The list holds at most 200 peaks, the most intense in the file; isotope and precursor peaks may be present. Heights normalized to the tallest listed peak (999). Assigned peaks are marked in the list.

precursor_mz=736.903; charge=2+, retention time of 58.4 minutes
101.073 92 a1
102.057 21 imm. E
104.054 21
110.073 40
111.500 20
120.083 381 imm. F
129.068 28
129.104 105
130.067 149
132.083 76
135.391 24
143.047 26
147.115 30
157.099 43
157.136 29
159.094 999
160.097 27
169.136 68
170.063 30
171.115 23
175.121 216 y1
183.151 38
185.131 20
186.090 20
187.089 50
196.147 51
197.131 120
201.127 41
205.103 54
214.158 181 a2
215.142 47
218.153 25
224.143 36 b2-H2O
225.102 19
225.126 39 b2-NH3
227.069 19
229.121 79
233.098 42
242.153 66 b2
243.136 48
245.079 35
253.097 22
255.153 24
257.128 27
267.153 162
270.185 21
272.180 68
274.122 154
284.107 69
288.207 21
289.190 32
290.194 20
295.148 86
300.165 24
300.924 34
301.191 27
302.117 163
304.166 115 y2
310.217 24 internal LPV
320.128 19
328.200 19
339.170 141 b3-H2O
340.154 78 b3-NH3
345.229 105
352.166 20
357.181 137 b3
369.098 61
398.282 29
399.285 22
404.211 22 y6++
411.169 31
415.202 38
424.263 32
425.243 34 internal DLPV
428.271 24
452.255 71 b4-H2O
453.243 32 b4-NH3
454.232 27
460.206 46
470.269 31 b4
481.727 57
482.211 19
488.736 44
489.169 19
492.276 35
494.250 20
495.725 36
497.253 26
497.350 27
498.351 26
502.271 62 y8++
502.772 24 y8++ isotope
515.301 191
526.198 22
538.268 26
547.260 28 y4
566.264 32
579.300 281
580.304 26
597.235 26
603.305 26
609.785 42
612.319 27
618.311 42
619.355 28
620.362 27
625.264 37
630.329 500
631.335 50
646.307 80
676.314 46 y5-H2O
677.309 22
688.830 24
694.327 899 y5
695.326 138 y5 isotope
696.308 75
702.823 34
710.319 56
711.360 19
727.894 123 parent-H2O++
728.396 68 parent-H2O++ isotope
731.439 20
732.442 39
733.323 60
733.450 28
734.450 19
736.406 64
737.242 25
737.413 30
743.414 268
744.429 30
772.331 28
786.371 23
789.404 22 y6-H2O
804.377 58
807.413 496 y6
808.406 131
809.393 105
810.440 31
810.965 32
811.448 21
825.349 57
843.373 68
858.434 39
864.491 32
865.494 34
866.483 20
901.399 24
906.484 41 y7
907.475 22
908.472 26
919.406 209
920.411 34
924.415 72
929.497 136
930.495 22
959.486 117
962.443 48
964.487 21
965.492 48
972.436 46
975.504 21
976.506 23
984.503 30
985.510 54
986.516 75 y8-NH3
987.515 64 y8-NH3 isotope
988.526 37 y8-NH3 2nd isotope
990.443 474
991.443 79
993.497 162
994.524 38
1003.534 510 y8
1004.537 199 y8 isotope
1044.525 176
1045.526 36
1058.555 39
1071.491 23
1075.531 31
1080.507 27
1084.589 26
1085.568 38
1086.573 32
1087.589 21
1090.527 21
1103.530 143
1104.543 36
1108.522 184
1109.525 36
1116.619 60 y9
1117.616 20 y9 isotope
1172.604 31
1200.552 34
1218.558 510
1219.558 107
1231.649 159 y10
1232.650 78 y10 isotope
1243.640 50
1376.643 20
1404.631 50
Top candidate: QIDLPVIFQDER
Chance of being right: 98%
Formula: C66H105N17O21; Calculated monoisotopic mass: 1471.7671 Da; Bonds covered: 9 of 11; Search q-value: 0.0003; From protein: Putative pre-16S rRNA nuclease (ruvX, A0AAW9K9L0); Protein positions: 86-97; Species: Carnobacterium maltaromaticum; Neutral mass: 1471.791 Da
Likely also present: FFVDHSADAIDWLDSM[+15.9949]GIR (3+), giving y2 288.207, b2 295.148, y3 345.229, y5 579.300, b5 646.307, b7 804.377, b8 919.406, b9 990.443, y8 993.497, b10 1103.530, y9 1108.522, b11 1218.558

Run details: Experimental condition: material: bacterial cells; medium: meat simulation medium; time: exponential growth phase. The protease here was trypsin. For these measurements the instrument was Q Exactive HF-X and fragmentation was done by HCD.